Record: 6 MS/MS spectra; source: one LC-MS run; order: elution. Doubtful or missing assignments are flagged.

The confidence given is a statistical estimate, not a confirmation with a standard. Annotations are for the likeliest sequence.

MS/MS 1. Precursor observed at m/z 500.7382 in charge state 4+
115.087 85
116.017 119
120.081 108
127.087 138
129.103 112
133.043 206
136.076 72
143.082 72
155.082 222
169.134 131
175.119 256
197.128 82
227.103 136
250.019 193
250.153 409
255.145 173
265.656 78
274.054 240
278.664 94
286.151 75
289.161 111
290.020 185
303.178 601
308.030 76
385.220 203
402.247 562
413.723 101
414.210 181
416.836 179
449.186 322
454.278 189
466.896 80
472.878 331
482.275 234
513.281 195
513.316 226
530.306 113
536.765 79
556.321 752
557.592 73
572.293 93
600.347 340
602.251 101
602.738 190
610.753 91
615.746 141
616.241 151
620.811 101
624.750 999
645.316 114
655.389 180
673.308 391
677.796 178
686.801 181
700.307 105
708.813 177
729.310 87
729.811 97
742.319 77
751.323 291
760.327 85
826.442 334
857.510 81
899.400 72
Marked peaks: none made
Sequences that fit: unassigned

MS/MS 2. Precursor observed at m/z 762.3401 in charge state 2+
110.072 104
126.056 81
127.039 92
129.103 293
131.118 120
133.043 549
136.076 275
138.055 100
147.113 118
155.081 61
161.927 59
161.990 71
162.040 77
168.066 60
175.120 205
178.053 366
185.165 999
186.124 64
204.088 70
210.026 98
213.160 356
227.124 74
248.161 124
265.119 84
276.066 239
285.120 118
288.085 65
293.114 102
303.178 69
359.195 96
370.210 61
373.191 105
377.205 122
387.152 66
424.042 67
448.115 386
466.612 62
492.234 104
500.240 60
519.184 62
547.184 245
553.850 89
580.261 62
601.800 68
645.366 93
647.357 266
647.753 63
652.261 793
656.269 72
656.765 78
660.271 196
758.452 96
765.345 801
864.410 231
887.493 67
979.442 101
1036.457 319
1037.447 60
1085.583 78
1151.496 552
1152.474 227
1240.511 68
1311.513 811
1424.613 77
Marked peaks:
y1	147.113
y2	248.161
y3	377.205
y4	492.234
y5	652.261
y6	765.345
y7	864.410
y8	1036.457
y9	1151.496
y10	1311.513
y10^2+	656.269
y11	1424.613
b2	213.160
b3	373.191
b5	660.271
y1-18	129.103
y3-18	359.195
y10-17^2+	647.753
a2	185.165
internal C(+57.02)D	276.066
internal DD(+57.02)	288.085
internal DD(+57.02)V	387.152
internal C(+57.02)DD(+57.02)	448.115
internal DD(+57.02)VI	500.240
internal C(+57.02)DD(+57.02)V	547.184
imm. C(cam)	133.043
y10^2+ iso1	656.765
Sequences that fit:
1. VLC(+57.02)DD(+57.02)VIC(+57.02)DETK | 45%
2. VLC(+57.02)D(+57.02)DVIC(+57.02)DETK | 30%
3. something else | 25%
Same sequence; the site is what is uncertain.

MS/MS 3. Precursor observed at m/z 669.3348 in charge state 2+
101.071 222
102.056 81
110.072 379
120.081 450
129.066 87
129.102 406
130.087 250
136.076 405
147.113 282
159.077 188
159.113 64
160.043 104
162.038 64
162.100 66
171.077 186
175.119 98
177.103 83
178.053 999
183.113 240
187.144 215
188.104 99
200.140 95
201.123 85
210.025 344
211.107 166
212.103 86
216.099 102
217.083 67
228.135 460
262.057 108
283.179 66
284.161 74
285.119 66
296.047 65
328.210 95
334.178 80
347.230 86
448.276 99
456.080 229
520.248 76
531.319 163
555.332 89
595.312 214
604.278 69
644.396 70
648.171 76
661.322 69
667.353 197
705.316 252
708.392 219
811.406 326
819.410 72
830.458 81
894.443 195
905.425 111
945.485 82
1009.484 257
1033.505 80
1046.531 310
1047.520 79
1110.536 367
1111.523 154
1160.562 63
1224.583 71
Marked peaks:
y1	147.113
y3	347.230
y4	448.276
y5	595.312
y6	708.392
y8	1009.484
y9	1110.536
y10	1224.583
b2	228.135
y1-18	129.102
y1-17	130.087
y6-64	644.396
y8-64	945.485
y9-64	1046.531
y10-17^2+	604.278
b2-17	211.107
a2	200.140
imm. E	102.056
Sequences that fit:
1. INTD(+57.02)EIM(+15.99)TSLK | 40%
2. INTDE(+57.02)IM(+15.99)TSLK | 30%
3. something else | 30%
Same sequence; the site is what is uncertain.

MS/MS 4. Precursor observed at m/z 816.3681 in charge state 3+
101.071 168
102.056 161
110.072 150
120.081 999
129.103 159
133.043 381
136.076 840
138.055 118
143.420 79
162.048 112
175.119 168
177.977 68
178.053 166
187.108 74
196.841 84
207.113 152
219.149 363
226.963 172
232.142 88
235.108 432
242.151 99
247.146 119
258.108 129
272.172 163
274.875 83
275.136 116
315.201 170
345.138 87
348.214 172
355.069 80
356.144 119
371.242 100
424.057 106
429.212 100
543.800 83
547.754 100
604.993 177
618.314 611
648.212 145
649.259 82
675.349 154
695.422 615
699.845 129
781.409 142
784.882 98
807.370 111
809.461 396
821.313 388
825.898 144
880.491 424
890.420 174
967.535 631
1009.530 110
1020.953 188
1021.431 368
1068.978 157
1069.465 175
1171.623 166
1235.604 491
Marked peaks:
y1	175.119
y2	272.172
y3	371.242
y6	695.422
y6^2+	348.214
y7	809.461
y8	880.491
y9	967.535
y15^2+	825.898
y16^2+	890.420
y18^2+	1020.953
b2	247.146
a2	219.149
imm. E	102.056
imm. F	120.081
imm. C(cam)	133.043
Sequences that fit:
1. VFC(+57.02)NM(+15.99)ETGETC(+57.02)ISANPLNVPR with a sodium ion in place of a proton (+21.982 Da); the site is not settled | 90%

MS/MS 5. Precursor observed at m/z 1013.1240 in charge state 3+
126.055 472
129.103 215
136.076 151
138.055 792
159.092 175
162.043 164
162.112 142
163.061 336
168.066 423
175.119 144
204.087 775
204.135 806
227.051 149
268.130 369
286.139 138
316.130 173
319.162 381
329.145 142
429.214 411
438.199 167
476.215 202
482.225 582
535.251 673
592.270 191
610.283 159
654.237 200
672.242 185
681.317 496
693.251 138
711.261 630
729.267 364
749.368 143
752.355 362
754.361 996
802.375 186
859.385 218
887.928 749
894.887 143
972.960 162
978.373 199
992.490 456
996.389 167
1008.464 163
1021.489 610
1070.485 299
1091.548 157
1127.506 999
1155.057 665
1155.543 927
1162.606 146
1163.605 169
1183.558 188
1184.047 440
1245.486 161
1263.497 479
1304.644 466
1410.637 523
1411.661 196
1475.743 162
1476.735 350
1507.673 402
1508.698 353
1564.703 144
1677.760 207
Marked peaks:
y2	204.135
y3	319.162
y4	482.225
y5	610.283
y6	681.317
y7	752.355
y10	1070.485
y11	1127.506
y14	1410.637
y15^2+	754.361
y17	1677.760
y18^2+	887.928
y20^2+	972.960
y21^2+	1021.489
y24^2+	1155.057
y25^2+	1183.558
b7	672.242
b8	729.267
b11	996.389
b14	1263.497
y1-18	129.103
y5-18	592.270
b7-18	654.237
b8-18	711.261
b11-18	978.373
b14-18	1245.486
internal GPP(+15.99)	268.130
internal P(+15.99)GPP(+15.99)G	438.199
internal PP(+15.99)GPP(+15.99)G	535.251
imm. Y	136.076
Sequences that fit:
1. DGEDGPTGPP(+15.99)GPP(+15.99)GPP(+15.99)GPP(+15.99)GLGGNFAAQYDGK | 60%
2. something else | 40%

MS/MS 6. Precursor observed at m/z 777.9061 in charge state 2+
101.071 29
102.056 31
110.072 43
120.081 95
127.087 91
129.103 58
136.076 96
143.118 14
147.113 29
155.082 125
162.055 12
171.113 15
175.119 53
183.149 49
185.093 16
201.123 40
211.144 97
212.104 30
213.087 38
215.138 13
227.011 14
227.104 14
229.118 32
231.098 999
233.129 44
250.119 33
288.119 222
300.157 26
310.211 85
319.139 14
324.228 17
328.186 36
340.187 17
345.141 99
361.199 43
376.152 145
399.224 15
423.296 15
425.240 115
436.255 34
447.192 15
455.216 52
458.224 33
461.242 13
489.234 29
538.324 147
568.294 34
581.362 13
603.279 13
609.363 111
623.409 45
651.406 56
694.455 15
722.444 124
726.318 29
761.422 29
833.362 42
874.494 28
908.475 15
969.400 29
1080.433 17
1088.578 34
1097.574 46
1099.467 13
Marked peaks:
y2	231.098
y3	288.119
y4	345.141
y5	458.224
y8	833.362
b2	211.144
b3	324.228
b4	423.296
b5	538.324
b6	651.406
b7	722.444
b10	1097.574
y2-18	213.087
a2	183.149
a6	623.409
internal GP-28	127.087
internal IG-28	143.118
internal GP	155.082
internal IG	171.113
internal DI-28	201.123
internal GGP	212.104
internal DI	229.118
internal DIA	300.157
internal PIV	310.211
internal IVD	328.186
internal PYD	376.152
internal VDIA	399.224
internal PIVD	425.240
internal PYDI	489.234
internal PYDIGG	603.279
internal PIVDIA	609.363
imm. Y	136.076
Sequences that fit:
1. LPIVDIAPYDIGGPD | 99%
Explained intensity: 77%
Residues whose order the peaks leave open: L1-P2, P8-D10, P14-D15

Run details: Cleavage enzyme: trypsin. The peptides were measured on Q Exactive.